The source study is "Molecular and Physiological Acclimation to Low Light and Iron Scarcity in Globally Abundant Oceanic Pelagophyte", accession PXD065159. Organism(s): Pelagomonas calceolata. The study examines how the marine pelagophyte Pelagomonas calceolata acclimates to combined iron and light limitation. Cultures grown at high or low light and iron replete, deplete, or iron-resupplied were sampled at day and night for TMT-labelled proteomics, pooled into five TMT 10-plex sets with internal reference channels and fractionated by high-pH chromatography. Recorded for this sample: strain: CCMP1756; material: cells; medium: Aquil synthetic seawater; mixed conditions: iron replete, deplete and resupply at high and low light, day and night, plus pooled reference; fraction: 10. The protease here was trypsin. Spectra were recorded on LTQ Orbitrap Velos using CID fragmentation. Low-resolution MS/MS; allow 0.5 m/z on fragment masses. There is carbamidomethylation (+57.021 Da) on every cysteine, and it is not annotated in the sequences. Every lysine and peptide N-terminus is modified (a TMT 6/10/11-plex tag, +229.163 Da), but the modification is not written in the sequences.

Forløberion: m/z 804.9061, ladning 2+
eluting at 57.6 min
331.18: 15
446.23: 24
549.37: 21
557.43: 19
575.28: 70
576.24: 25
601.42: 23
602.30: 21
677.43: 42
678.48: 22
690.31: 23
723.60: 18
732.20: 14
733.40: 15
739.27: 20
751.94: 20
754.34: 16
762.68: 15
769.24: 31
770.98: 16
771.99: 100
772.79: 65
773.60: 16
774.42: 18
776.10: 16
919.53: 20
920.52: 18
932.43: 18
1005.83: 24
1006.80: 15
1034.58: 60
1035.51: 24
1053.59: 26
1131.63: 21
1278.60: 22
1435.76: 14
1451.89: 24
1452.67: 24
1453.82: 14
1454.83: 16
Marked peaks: 446.23 (y4), 575.28 (y5 +E), 690.31 (y6 +D), 932.43 (y8 +LE), 1131.63 (y10 +AQ), 1278.60 (y11 +F), 331.18 (b1 +T), 549.37 (b3 +FA), 677.43 (b4 +Q), 919.53 (b6 +LE), 1034.58 (b7 +D), 557.43 (y10-H2O²⁺ or y5-H2O), 576.24 (y5+i), 678.48 (b4+i), 1035.51 (b7+i)
Candidate sequences:
#1 TFAQLEDEAAER: firm
Modifications: only the fixed ones
Theoretical neutral mass: 1607.7994 Da
Error: -1.1 ppm
Explained intensity: 42%
Bonds covered: 7 of 11
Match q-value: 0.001
Neutral mass: 1607.798 Da